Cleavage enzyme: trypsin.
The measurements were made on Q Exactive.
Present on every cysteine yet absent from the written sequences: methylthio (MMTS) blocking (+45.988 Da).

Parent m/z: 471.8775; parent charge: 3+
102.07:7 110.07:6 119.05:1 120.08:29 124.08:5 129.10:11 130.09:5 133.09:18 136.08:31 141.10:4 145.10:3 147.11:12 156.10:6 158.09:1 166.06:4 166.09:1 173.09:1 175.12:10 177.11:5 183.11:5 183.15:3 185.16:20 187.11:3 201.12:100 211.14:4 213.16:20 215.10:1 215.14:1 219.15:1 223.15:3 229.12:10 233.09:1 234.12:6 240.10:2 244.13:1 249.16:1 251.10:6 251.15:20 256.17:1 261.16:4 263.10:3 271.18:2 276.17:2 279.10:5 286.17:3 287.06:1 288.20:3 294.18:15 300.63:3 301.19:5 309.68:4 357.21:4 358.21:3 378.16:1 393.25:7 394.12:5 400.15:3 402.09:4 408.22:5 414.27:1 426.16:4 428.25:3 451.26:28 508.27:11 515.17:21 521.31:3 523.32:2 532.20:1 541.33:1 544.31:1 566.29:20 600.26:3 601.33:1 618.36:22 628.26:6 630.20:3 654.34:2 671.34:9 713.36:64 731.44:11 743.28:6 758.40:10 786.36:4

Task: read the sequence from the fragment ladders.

Precursor m/z 471.8775 at 3+ works out to 1412.611 Da neutral mass.

y series, read from the C-terminus, starting from water plus a proton (19.018):
y1 147.11: +128.09 = K
y2 294.18: +147.07 = F
y3 393.25: +99.07 = V
y4 508.27: +115.02 = D
y5 671.34: +163.07 = Y
y6 786.36: +115.02 = D
From the last y ion to the intact peptide (MH+): 627.26 = residues left unassigned

b ions, from the N-terminus, starting at a proton (1.007):
b2 251.15: +250.14 = a gap (could be H + L/I, in either order)
b3 400.15: +149.00 = C(+45.99)
b4 515.17: +115.02 = D
b5 628.26: +113.09 = L/I
b6 743.28: +115.02 = D

These steps get as far as [gap 250.14]CDLDYDVFK, leaving the gaps open. L is written for L/I.

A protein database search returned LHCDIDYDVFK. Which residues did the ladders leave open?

LH weighs 250.143, for the gap of 250.14.
Total: 1412.610 Da calculated, 1412.611 Da from the precursor.

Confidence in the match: near certain
What each peak is: {"110.07": "imm. H", "120.08": "imm. F", "129.10": "y1-H2O", "130.09": "y1-NH3", "136.08": "imm. Y", "147.11": "y1", "223.15": "a2", "251.15": "b2", "276.17": "y2-H2O", "294.18": "y2", "378.16": "internal-YDV", "393.25": "y3", "394.12": "internal-DYD", "400.15": "b3", "402.09": "internal-HCD", "508.27": "y4", "515.17": "b4", "600.26": "a5", "628.26": "b5", "671.34": "y5", "743.28": "b6", "786.36": "y6"}
Probable co-eluting peptide: TALALAISQELGPK/3 at m/z 471.28, with b2 173.09, b3 286.17, y3 301.19, b4 357.21, y4 414.27, b6 541.33, y7 758.40